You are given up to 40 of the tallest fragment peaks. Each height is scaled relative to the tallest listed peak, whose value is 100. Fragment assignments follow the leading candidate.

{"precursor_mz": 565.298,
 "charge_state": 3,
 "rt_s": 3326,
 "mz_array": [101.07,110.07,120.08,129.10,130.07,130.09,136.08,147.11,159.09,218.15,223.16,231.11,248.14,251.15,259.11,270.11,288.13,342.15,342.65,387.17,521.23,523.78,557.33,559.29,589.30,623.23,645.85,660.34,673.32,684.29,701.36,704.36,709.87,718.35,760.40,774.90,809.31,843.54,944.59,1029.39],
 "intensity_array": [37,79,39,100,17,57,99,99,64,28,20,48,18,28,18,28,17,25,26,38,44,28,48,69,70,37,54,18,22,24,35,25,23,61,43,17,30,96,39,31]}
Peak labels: 147.11 y1 +K | 218.15 y2 +A | 523.78 y9^2 | 589.30 y10^2 +M | 645.85 y11^2 +L | 709.87 y12^2 +Q | 129.10 y1-18 | 130.09 y1-17 | 701.36 y12-17^2 | 774.90 y13-17^2 | 259.11 b2-17 | 387.17 b3-17 | 673.32 b11-18^2 | 101.07 a1 | 248.14 a2 | 559.29 parent-18^3 | 120.08 imm(F)
Putative IDs:
1. QFQLMENSRQTLAK (90%)
PTMs: none
Formula: C72H120N22O23S
Explained intensity: 44%
From protein: PALM2-AKAP2 fusion protein (Pakap, O54931)
Species: Mus musculus
Precursor neutral mass: 1692.872 Da
Order not fixed by the main ion series: Q1-F2, E6-L12

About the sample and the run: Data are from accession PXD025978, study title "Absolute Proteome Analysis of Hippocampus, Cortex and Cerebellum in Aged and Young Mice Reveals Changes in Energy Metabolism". organism=Mus musculus. Conditions of this sample: strain: C57BL/10J; extract: SDS lysate, MED FASP LysC and trypsin digest. The digesting enzyme was trypsin. MS2 spectra: HCD, acquired on Q Exactive HF.